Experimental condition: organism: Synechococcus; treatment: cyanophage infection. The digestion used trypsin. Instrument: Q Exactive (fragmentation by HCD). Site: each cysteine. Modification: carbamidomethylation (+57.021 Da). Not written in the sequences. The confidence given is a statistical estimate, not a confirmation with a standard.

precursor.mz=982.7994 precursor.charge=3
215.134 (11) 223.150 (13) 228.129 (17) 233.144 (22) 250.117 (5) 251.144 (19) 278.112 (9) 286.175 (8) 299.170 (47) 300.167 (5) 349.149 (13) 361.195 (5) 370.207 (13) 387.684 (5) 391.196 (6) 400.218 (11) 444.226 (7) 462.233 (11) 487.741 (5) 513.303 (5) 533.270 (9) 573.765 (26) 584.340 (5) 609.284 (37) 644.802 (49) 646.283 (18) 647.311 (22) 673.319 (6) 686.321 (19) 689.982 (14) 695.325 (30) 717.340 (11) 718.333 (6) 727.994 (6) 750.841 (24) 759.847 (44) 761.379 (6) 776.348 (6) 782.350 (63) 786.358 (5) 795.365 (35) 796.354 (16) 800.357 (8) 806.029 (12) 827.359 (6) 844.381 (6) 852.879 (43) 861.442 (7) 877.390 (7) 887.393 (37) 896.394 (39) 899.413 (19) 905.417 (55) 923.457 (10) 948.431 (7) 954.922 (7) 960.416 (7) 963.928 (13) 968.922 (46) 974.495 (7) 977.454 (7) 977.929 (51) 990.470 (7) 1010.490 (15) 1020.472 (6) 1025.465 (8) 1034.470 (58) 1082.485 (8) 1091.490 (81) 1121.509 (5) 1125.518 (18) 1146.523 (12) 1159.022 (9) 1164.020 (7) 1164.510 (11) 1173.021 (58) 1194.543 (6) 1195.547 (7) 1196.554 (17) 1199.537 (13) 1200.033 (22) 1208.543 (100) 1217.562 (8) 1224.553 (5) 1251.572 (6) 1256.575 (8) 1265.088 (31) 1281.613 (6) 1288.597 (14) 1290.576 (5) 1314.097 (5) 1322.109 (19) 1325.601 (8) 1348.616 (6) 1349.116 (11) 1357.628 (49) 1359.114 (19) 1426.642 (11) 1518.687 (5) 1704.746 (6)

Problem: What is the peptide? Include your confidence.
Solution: {"HIQSNHGLSGDAATEAN(deam)SYINYAINALT": "very strong, 99%"}

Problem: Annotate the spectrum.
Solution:
mz,ion
250.117,internal-NY-CO
278.112,internal-NY
286.175,y3-H2O
299.170,internal-AIN
349.149,internal-NYA
361.195,b3-H2O
370.207,internal-AINA
387.684,b7++
391.196,internal-YIN
400.218,y4-H2O
444.226,b8++
462.233,internal-INYA
487.741,b9++
513.303,y5-H2O
573.765,b11++
584.340,y6-H2O
609.284,b12++
644.802,b13++
686.321,b14-H2O++
695.325,b14++
717.340,b6
750.841,b15-H2O++
759.847,b15++
786.358,b16-H2O++
795.365,b16++
852.879,b17++
861.442,y8-H2O
887.393,b18-H2O++
896.394,b18++
899.413,y26+++
968.922,b19-H2O++
977.929,b19++
1025.465,b20-H2O++
1034.470,b20++
1082.485,b21-H2O++
1091.490,b21++
1146.523,b11
1164.020,b22-H2O++
1164.510,b22-NH3++
1173.021,b22++
1200.033,b23-NH3++
1208.543,b23++
1217.562,b12
1256.575,b24-NH3++
1265.088,b24++
1288.597,b13
1322.109,b25++
1348.616,y26++
1349.116,b26-NH3++
1357.628,b26++
1518.687,b15
1704.746,b17